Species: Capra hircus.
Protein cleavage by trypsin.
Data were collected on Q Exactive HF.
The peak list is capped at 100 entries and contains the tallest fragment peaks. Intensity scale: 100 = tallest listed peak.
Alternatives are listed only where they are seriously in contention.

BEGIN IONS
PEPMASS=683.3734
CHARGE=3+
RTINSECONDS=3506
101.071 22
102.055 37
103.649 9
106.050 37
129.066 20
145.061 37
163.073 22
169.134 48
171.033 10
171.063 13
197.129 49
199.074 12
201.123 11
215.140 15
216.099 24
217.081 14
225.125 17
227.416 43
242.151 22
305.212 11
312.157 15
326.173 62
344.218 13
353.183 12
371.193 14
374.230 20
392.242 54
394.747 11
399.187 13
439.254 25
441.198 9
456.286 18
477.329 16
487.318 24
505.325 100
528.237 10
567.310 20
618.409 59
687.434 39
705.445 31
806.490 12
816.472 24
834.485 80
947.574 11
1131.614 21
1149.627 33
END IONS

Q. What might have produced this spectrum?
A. [iTRAQ8plex]-SLLSELSDPVELQVAGS
ID confidence: 0.99
Competing matches: none

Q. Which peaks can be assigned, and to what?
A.
106.050,y1
163.073,y2
392.242,b1
505.325,b2
618.409,b3
705.445,b4
834.485,b5
947.574,b6
1149.627,b8
145.061,y2-H2O
216.099,y3-H2O
487.318,b2-H2O
687.434,b4-H2O
816.472,b5-H2O
1131.614,b8-H2O
477.329,a2
806.490,a5
129.066,AG internal
169.134,PV-CO internal
197.129,PV internal
201.123,LS internal
217.081,SE internal
242.151,LQ internal
312.157,DPV internal
326.173,PVE internal
353.183,ELQ-H2O internal
371.193,ELQ internal
399.187,SDPV internal
439.254,PVEL internal
441.198,DPVE internal
567.310,PVELQ internal
101.071,imm. Q
102.055,imm. E
305.212,cleaved tag

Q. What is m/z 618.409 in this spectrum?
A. What appears at m/z 618.409 is b3, namely the first 3 residues (SLL), charge 1+.